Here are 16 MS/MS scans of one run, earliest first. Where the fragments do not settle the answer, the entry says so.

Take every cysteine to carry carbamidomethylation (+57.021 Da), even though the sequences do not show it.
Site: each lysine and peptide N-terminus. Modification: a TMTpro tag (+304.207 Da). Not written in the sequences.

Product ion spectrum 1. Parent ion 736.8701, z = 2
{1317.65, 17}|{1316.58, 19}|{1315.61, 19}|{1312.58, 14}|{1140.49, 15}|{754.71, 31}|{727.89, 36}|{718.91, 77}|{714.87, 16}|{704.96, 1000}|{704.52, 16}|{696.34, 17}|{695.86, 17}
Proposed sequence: TTTM(ox)QQEASR
Match confidence: 60%
Runners-up: none in contention
Ions assigned:
727.89: precursor-H2O²⁺

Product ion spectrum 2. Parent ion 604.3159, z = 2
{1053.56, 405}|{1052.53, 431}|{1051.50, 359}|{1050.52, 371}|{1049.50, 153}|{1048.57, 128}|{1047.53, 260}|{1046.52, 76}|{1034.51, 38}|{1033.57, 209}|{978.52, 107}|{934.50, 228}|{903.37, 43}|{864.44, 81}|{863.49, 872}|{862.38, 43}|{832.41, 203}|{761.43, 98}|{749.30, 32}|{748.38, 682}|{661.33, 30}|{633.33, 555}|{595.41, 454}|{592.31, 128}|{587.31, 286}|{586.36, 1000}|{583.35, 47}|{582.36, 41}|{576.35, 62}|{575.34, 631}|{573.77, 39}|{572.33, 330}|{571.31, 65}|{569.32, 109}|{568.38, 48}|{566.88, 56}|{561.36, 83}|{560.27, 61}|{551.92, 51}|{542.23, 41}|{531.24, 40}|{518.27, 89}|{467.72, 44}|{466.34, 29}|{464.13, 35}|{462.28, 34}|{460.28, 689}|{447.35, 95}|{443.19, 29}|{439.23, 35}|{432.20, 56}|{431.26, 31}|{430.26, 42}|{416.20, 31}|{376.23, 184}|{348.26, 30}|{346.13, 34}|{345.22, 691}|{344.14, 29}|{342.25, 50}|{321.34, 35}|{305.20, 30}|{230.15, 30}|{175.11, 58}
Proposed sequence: AAADDDAVR
Match confidence: 99%
Runners-up: none in contention
Molecular formula: C43[13C]7H83N13[15N]2O19 | Taxon: Streptomyces formicae | Order not shown by the fragments: none
Ions assigned:
175.11: y1
345.22: y3
460.28: y4
575.34: y5
761.43: y7
832.41: y8
376.23: b1
447.35: b2
518.27: b3
633.33: b4
748.38: b5
863.49: b6
934.50: b7
1033.57: b8
443.19: y4-NH3
348.26: a1
595.41: precursor-H2O²⁺
576.35: y5 M+1
749.30: b5 M+1
864.44: b6 M+1
1034.51: b8 M+1

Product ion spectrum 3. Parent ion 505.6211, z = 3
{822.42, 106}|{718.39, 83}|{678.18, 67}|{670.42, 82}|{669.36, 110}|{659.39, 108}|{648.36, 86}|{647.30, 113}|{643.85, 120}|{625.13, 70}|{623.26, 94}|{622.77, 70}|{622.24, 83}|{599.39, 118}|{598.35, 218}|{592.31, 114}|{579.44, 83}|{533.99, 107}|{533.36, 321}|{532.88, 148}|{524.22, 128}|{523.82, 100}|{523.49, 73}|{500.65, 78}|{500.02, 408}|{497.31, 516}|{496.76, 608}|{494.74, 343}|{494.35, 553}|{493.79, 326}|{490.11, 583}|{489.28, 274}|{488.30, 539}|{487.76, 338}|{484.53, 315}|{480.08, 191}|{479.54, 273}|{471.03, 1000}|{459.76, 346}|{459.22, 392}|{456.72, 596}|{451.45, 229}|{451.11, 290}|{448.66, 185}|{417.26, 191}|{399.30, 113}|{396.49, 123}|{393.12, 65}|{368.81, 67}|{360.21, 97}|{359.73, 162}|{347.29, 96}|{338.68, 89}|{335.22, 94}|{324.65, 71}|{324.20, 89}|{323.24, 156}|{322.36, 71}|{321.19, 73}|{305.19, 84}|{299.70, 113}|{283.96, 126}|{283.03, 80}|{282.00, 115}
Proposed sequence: DVQAQAM(ox)K
Match confidence: 90%
Runners-up: none in contention
Molecular formula: C52[13C]14H113N13[15N]4O20S | Taxon: Streptomyces formicae | Order not shown by the fragments: D1-Q3
Ions assigned:
451.45: y1
598.35: y2
669.36: y3
399.30: y4²⁺
647.30: b3
718.39: b4
359.73: b4²⁺
459.22: b6²⁺
532.88: b7²⁺

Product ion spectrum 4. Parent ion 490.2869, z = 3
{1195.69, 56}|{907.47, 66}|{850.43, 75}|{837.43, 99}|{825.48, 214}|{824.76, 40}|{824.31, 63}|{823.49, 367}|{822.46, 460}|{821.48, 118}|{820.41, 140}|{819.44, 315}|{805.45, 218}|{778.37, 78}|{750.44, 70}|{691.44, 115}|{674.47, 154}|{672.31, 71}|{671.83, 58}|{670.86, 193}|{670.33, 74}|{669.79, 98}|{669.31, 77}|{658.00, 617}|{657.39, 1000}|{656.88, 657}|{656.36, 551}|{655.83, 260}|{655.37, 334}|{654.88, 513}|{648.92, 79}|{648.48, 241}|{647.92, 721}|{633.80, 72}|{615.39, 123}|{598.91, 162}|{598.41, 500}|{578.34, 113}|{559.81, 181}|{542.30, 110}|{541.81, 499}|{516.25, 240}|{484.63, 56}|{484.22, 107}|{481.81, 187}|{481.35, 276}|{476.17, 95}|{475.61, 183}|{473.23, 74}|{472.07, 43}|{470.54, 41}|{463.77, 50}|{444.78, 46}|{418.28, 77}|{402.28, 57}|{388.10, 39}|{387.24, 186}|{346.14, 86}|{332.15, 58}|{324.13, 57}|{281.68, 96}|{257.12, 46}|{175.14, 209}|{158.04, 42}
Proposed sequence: TREYVEIVR
Match confidence: 99%
Runners-up: none in contention
Molecular formula: C59[13C]7H110N16[15N]2O19 | Order not shown by the fragments: T1-R2
Ions assigned:
175.14: y1
387.24: y3
516.25: y4
615.39: y5
778.37: y6
907.47: y7
281.68: b2²⁺
691.44: b3
346.14: b3²⁺
541.81: b6²⁺
1195.69: b7
598.41: b7²⁺
647.92: b8²⁺
158.04: y1-NH3
257.12: y2-NH3
674.47: b3-NH3
837.43: b4-NH3
484.22: precursor-H2O³⁺
388.10: y3 M+1

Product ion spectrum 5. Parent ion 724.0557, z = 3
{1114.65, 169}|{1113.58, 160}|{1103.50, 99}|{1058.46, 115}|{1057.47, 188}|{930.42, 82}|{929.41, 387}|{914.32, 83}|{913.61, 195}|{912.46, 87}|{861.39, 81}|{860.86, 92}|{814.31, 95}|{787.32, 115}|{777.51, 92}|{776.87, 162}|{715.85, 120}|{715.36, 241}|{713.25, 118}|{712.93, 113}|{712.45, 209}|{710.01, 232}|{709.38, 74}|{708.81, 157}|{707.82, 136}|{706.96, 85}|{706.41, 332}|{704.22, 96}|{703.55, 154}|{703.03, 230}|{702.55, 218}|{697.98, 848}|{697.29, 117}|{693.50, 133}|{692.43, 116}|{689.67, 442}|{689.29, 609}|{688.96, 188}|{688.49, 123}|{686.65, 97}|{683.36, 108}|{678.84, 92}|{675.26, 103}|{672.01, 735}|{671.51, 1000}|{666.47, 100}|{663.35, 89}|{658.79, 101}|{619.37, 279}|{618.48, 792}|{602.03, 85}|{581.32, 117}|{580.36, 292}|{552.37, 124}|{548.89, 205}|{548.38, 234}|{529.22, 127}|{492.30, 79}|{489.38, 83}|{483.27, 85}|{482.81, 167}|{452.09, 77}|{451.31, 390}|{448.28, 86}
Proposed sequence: AIEPPTSIQDSM(ox)EK
Match confidence: 99%
Runners-up: none in contention
Molecular formula: C81[13C]14H158N18[15N]4O32S | Order not shown by the fragments: A1-I2, P5-I8, S11-M12
Ions assigned:
451.31: y1
580.36: y2
814.31: y4
929.41: y5
1057.47: y6
776.87: y11²⁺
489.38: b2
618.48: b3
715.36: b4
1113.58: b8
678.84: b10²⁺
709.38: y3-H2O
581.32: y2 M+1
619.37: b3 M+1
930.42: y5 M+1
1058.46: y6 M+1

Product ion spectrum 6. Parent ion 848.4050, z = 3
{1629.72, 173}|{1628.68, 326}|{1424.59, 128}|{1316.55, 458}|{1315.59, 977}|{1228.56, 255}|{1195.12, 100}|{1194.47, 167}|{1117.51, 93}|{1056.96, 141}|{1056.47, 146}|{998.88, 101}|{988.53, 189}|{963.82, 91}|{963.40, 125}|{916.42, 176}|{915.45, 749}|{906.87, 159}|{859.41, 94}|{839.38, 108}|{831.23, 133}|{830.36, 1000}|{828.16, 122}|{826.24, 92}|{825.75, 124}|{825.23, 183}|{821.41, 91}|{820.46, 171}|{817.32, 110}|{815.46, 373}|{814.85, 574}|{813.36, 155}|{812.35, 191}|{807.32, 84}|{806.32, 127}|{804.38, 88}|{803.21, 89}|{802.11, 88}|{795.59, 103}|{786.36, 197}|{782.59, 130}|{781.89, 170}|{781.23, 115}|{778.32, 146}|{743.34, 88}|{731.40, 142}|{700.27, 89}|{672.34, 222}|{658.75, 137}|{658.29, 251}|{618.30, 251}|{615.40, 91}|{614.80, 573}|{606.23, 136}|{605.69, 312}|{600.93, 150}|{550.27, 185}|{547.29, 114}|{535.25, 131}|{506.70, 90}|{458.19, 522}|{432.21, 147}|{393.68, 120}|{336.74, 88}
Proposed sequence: TEHNEPSEPTEEQIADAWR
Match confidence: 99%
Runners-up: none in contention
Molecular formula: C102[13C]7H164N28[15N]2O40 | Taxon: Streptomyces formicae | Order not shown by the fragments: T1-E2, S7-E8, P9-T10, A17-R19
Ions assigned:
432.21: y3
547.29: y4
618.30: y5
731.40: y6
859.41: y7
988.53: y8
1117.51: y9
1315.59: y11
658.29: y11²⁺
1628.68: y14
814.85: y14²⁺
535.25: b2
672.34: b3
336.74: b3²⁺
786.36: b4
393.68: b4²⁺
915.45: b5
458.19: b5²⁺
506.70: b6²⁺
1228.56: b8
614.80: b8²⁺
778.32: b11²⁺
906.87: b13²⁺
963.40: b14²⁺
998.88: b15²⁺
1056.47: b16²⁺
600.93: y10-H2O²⁺
550.27: b7²⁺ or y9-H2O²⁺
916.42: b5 M+1
1316.55: y11 M+1
1629.72: y14 M+1

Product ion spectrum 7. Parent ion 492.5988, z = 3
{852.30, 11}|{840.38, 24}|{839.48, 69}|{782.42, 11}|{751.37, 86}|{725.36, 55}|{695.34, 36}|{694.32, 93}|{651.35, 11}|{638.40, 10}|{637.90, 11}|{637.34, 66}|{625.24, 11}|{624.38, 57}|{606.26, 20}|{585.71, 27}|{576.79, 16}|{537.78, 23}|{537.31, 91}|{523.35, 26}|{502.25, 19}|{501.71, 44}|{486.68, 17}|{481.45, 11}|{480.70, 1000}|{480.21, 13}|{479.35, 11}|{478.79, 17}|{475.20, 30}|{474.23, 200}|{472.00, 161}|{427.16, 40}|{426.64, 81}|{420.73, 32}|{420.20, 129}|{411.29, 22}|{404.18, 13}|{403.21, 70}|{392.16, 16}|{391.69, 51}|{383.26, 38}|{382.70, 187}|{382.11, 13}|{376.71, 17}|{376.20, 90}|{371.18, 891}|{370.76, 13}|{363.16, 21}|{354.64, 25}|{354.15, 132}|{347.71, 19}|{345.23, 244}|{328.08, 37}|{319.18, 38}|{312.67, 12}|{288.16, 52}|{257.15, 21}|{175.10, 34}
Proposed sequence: AFTTGGYADLR
Match confidence: 99%
Runners-up: none in contention
Molecular formula: C60[13C]7H103N15[15N]2O20 | Order not shown by the fragments: A1-F2
Ions assigned:
175.10: y1
288.16: y2
403.21: y3
474.23: y4
637.34: y5
319.18: y5²⁺
694.32: y6
751.37: y7
426.64: y8²⁺
523.35: b2
624.38: b3
725.36: b4
782.42: b5
391.69: b5²⁺
839.48: b6
420.20: b6²⁺
501.71: b7²⁺
537.31: b8²⁺
606.26: b3-H2O
382.70: b5-H2O²⁺
411.29: b6-H2O²⁺
376.20: b1 or y7²⁺
404.18: y3 M+1
475.20: y4 M+1
625.24: b3 M+1
695.34: y6 M+1
840.38: b6 M+1

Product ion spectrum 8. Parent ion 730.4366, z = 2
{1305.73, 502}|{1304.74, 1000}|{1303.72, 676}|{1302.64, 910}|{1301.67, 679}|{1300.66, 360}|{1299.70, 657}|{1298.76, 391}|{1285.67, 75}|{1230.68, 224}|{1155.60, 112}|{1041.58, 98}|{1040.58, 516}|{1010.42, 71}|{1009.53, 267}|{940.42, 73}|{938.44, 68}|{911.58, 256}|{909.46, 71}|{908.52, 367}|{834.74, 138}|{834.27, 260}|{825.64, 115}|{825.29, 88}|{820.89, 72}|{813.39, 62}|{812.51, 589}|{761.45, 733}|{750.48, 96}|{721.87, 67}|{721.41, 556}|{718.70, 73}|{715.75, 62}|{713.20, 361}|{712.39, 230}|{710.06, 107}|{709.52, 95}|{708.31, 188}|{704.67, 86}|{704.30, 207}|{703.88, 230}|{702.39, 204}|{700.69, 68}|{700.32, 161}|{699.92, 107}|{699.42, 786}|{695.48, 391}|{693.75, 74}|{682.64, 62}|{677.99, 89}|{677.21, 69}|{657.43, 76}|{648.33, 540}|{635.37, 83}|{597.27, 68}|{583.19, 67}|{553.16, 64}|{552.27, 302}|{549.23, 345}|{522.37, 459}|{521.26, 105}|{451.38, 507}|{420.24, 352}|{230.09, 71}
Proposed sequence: DEVIFTK
Match confidence: 99%
Runners-up: none in contention
Molecular formula: C55[13C]14H112N10[15N]4O19 | Order not shown by the fragments: none
Ions assigned:
451.38: y1
552.27: y2
699.42: y3
812.51: y4
911.58: y5
1040.58: y6
420.24: b1
549.23: b2
648.33: b3
761.45: b4
908.52: b5
1009.53: b6
521.26: a2
721.41: precursor-H2O²⁺
553.16: y2 M+1
813.39: y4 M+1
909.46: b5 M+1
1010.42: b6 M+1
1041.58: y6 M+1

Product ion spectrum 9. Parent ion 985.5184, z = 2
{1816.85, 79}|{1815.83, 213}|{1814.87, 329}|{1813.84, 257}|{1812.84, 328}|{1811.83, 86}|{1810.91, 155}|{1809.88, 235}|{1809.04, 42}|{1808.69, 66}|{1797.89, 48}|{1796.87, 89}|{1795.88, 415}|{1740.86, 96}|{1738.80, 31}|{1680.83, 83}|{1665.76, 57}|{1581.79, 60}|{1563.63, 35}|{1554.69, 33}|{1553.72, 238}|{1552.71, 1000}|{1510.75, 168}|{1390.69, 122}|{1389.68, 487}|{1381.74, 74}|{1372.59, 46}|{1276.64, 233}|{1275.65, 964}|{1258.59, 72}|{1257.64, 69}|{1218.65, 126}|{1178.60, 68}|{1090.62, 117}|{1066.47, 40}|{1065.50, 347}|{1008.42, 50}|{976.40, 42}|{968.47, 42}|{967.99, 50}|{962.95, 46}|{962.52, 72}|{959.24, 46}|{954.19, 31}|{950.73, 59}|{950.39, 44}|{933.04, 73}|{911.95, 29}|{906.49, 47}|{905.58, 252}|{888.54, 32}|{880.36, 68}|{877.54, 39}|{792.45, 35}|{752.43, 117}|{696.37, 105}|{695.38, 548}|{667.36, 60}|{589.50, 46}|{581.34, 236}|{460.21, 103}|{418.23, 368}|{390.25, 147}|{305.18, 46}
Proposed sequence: IYNPLGQQYEAVDR
Match confidence: 99%
Runners-up: none in contention
Molecular formula: C82[13C]7H137N21[15N]2O27 | Order not shown by the fragments: none
Ions assigned:
460.21: y4
752.43: y6
880.36: y7
1008.42: y8
1065.50: y9
1178.60: y10
1275.65: y11
1389.68: y12
1552.71: y13
418.23: b1
581.34: b2
695.38: b3
792.45: b4
905.58: b5
962.52: b6
1090.62: b7
1218.65: b8
1381.74: b9
1510.75: b10
1581.79: b11
1680.83: b12
1795.88: b13
1257.64: y11-H2O
1258.59: y11-NH3
1372.59: y12-NH3
888.54: b5-NH3
390.25: a1
667.36: a3
877.54: a5
976.40: precursor-H2O²⁺
696.37: b3 M+1
906.49: b5 M+1
1066.47: y9 M+1
1276.64: y11 M+1
1390.69: y12 M+1
1553.72: y13 M+1
1796.87: b13 M+1

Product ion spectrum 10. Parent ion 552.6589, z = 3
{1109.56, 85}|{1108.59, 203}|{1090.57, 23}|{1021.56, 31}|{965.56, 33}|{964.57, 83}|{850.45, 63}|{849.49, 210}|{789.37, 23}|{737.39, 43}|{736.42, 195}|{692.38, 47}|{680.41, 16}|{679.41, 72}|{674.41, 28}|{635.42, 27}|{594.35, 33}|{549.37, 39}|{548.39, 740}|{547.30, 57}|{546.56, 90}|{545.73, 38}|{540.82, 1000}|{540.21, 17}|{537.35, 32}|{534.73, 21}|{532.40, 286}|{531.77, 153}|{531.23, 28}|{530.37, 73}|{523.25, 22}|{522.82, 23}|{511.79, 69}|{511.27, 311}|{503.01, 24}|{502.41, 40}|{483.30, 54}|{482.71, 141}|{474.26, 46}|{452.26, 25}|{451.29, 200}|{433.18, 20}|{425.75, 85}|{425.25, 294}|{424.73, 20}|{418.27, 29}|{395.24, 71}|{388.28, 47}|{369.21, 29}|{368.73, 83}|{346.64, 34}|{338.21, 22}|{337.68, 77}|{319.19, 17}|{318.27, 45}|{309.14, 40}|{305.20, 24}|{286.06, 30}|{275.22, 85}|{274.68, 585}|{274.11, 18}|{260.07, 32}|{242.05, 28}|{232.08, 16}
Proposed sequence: LNFGLDGSPK
Match confidence: 99%
Runners-up: none in contention
Molecular formula: C63[13C]14H124N14[15N]4O21 | Taxon: Streptomyces formicae | Order not shown by the fragments: none
Ions assigned:
451.29: y1
548.39: y2
274.68: y2²⁺
635.42: y3
318.27: y3²⁺
692.38: y4
418.27: b1
532.40: b2
679.41: b3
736.42: b4
368.73: b4²⁺
849.49: b5
425.25: b5²⁺
964.57: b6
482.71: b6²⁺
1021.56: b7
511.27: b7²⁺
1108.59: b8
530.37: y2-H2O
674.41: y4-H2O
1090.57: b8-H2O
594.35: b9-H2O²⁺
452.26: y1 M+1
531.23: y2-H2O M+1
549.37: y2 M+1
680.41: b3 M+1
737.39: b4 M+1
850.45: b5 M+1
965.56: b6 M+1
1109.56: b8 M+1

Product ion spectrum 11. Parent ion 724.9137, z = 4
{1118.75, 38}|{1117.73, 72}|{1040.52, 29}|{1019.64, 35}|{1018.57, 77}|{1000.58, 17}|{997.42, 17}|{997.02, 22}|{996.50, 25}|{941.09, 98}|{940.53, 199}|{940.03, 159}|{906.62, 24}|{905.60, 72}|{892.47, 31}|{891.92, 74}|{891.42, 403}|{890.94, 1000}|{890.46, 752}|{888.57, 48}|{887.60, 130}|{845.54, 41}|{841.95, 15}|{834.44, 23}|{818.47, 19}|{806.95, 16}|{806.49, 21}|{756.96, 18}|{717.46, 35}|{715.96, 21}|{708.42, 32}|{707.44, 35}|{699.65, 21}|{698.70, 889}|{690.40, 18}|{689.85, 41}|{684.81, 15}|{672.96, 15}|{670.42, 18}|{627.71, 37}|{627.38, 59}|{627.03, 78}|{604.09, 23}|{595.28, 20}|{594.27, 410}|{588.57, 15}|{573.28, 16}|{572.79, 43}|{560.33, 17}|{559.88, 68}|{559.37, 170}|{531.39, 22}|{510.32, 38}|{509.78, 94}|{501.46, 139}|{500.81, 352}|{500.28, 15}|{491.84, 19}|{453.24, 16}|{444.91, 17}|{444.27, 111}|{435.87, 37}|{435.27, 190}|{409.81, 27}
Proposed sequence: LLGETSIVPAVNQIELHPHLQQR
Match confidence: 99%
Runners-up: none in contention
Molecular formula: C123[13C]7H215N35[15N]2O37 | Taxon: Streptomyces formicae | Order not shown by the fragments: L1-L2, G3-E4, T5-S6, P9-A10, V11-R23
Ions assigned:
806.49: y13²⁺
890.94: y15²⁺
594.27: y15³⁺
940.03: y16²⁺
996.50: y17²⁺
531.39: b2
717.46: b4
905.60: b6
1018.57: b7
509.78: b7²⁺
1117.73: b8
559.37: b8²⁺
887.60: b6-H2O
888.57: b6-H2O M+1
906.62: b6 M+1
1019.64: b7 M+1
1118.75: b8 M+1

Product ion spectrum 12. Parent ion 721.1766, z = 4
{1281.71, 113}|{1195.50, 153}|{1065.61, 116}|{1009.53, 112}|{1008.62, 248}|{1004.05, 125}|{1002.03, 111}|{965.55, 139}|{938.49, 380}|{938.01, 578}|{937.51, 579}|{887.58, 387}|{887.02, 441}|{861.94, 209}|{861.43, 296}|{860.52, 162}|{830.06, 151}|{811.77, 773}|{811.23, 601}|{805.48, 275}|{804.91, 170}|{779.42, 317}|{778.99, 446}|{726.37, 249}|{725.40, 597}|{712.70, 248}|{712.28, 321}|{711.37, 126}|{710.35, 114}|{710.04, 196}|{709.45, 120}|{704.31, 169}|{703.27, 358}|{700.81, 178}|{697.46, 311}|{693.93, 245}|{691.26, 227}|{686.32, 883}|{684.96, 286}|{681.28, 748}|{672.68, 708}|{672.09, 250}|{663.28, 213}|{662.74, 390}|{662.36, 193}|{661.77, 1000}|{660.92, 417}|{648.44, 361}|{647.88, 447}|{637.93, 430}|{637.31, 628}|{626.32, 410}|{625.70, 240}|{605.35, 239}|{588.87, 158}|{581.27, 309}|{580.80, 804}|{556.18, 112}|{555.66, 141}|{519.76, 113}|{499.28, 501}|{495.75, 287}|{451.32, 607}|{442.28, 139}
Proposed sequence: TYGVPSVTDTLGILYNKK
Match confidence: 99%
Runners-up: none in contention
Molecular formula: C114[13C]21H220N24[15N]6O37 | Taxon: Streptomyces formicae | Order not shown by the fragments: T1-G3, P5-V7, D9-T10, L11-G12, Y15-N16
Ions assigned:
451.32: y1
442.28: y2²⁺
693.93: y6²⁺
887.02: y10²⁺
937.51: y11²⁺
625.70: y11³⁺
626.32: b3
725.40: b4
1008.62: b7
663.28: b10²⁺
804.91: b13²⁺
861.43: b14²⁺
726.37: b4 M+1
1009.53: b7 M+1

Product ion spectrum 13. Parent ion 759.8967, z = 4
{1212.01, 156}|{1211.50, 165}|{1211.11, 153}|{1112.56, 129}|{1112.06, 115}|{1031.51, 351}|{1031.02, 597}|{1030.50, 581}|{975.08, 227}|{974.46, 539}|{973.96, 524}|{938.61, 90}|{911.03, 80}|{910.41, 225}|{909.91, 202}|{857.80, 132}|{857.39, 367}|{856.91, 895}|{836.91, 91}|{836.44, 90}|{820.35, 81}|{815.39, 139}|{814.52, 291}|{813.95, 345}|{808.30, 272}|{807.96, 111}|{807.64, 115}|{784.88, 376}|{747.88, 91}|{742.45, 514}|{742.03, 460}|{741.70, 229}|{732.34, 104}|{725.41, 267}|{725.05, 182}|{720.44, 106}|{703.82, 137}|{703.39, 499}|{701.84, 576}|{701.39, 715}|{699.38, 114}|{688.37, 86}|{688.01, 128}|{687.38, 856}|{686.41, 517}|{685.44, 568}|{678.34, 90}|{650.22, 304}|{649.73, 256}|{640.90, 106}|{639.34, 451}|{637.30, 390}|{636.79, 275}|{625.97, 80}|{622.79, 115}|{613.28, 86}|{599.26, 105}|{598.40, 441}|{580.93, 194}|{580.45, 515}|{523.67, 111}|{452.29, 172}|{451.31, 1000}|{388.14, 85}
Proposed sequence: VEGAPVSTCHSELFGALYESFK
Match confidence: 90%
Runners-up: none in contention
Molecular formula: C125[13C]14H212N28[15N]4O41S | Taxon: Streptomyces formicae | Order not shown by the fragments: V1-V6, S7-L13
Ions assigned:
451.31: y1
598.40: y2
685.44: y3
814.52: y4
857.39: b6
836.91: b13²⁺
909.91: b14²⁺
938.61: b15²⁺
974.46: b16²⁺
1031.02: b17²⁺
1112.06: b18²⁺
580.45: y2-H2O
1211.11: b20-H2O²⁺
452.29: y1 M+1
599.26: y2 M+1
815.39: y4 M+1

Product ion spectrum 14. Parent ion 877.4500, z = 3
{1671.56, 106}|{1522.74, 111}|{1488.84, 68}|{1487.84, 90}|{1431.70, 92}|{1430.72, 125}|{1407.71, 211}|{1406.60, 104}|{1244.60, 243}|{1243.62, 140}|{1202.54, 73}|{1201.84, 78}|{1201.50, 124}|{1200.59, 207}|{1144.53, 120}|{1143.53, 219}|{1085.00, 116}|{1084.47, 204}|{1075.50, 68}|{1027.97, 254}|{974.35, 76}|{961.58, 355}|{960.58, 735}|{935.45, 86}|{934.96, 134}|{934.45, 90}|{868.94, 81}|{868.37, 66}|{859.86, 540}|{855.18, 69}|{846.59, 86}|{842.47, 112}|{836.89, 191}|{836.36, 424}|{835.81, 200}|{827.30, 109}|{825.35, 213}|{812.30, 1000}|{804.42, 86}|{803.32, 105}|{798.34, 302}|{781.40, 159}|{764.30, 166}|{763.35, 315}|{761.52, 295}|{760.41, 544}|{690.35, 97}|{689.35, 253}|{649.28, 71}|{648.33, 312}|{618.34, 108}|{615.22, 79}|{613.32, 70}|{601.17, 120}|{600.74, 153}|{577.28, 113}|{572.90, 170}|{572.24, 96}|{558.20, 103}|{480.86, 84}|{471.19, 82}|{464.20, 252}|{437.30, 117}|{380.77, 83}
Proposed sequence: EALAALSPDEEGPGLLDALCER
Match confidence: 90%
Runners-up: none in contention
Molecular formula: C106[13C]7H185N27[15N]2O40S | Taxon: Streptomyces formicae | Order not shown by the fragments: E1-L3, P8-E11, P13-L16, C20-R22
Ions assigned:
464.20: y3
577.28: y4
648.33: y5
763.35: y6
1143.53: y10
572.24: y10²⁺
1200.59: y11
600.74: y11²⁺
836.36: y15²⁺
618.34: b3
689.35: b4
760.41: b5
380.77: b5²⁺
437.30: b6²⁺
960.58: b7
1430.72: b11
1487.84: b12
934.96: b16²⁺
1027.97: b18²⁺
1084.47: b19²⁺
812.30: b14-H2O²⁺
868.94: b15-H2O²⁺
649.28: y5 M+1
690.35: b4 M+1
761.52: b5 M+1
764.30: y6 M+1
961.58: b7 M+1
1144.53: y10 M+1
1201.50: y11 M+1
1431.70: b11 M+1
1488.84: b12 M+1

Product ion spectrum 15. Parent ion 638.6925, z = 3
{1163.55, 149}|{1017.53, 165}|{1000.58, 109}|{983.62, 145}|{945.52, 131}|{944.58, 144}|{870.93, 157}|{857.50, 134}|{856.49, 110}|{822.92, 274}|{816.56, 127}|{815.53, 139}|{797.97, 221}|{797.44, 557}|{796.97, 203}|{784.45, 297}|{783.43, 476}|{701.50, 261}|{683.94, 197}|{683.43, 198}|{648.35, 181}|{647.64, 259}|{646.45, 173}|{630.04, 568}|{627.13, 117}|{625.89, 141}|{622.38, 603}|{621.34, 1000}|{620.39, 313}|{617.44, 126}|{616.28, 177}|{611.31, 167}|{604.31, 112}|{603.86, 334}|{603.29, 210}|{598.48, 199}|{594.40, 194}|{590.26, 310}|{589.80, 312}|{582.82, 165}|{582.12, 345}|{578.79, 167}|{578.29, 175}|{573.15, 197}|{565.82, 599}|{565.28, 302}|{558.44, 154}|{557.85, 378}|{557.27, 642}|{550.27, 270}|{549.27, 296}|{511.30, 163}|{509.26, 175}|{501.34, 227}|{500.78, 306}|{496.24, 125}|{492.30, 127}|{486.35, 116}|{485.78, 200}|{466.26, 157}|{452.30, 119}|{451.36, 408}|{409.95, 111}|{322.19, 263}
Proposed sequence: ALEAELSLYAQVFR
Match confidence: 90%
Runners-up: none in contention
Molecular formula: C82[13C]7H141N19[15N]2O25 | Taxon: Streptomyces formicae | Order not shown by the fragments: A1-L6, S7-L8, Q11-V12, F13-R14
Ions assigned:
322.19: y2
549.27: y4
620.39: y5
783.43: y6
983.62: y8
492.30: y8²⁺
683.43: b10²⁺
797.44: b12²⁺
603.29: y5-NH3
500.78: b7-H2O²⁺
557.27: b8-H2O²⁺
590.26: a3
784.45: y6 M+1

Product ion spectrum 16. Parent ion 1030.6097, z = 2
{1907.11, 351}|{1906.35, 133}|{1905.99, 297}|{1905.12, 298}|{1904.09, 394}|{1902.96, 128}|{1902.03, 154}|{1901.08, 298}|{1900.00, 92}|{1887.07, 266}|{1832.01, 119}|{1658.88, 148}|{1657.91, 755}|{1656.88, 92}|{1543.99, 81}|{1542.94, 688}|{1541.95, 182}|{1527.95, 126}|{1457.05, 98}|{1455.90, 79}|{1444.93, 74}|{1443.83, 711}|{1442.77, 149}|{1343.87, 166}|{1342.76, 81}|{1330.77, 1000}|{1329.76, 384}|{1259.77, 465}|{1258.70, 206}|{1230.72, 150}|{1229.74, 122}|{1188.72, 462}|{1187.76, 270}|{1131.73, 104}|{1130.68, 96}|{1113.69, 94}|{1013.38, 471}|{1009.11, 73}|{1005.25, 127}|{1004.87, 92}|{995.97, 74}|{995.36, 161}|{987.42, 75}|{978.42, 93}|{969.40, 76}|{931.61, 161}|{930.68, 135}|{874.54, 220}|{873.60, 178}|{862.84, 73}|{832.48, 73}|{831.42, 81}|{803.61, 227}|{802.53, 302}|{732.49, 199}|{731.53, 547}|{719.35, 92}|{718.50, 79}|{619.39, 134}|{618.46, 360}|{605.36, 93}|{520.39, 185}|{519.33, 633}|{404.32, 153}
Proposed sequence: VDVIAAGSLVLLAIMDR
Match confidence: 99%
Runners-up: none in contention
Molecular formula: C86[13C]7H163N21[15N]2O26S | Taxon: Streptomyces formicae | Order not shown by the fragments: G7-V10, A13-R17
Ions assigned:
605.36: y5
718.50: y6
831.42: y7
1187.76: y11
1258.70: y12
1329.76: y13
1442.77: y14
1541.95: y15
1656.88: y16
404.32: b1
519.33: b2
618.46: b3
731.53: b4
802.53: b5
873.60: b6
1229.74: b10
1342.76: b11
1455.90: b12
1113.69: y10-NH3
930.68: b7 or y8
1130.68: y10 or b9
520.39: b2 M+1
619.39: b3 M+1
732.49: b4 M+1

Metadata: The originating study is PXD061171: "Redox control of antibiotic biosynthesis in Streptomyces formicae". The sample was taken from Streptomyces formicae. The sample: material: whole-cell biomass; medium: SFM agar; time: 5 days growth. Digestion: trypsin. Spectra were acquired by CID fragmentation; the instrument was Orbitrap Eclipse. Fragments were measured at unit resolution, so match them within 0.5 m/z.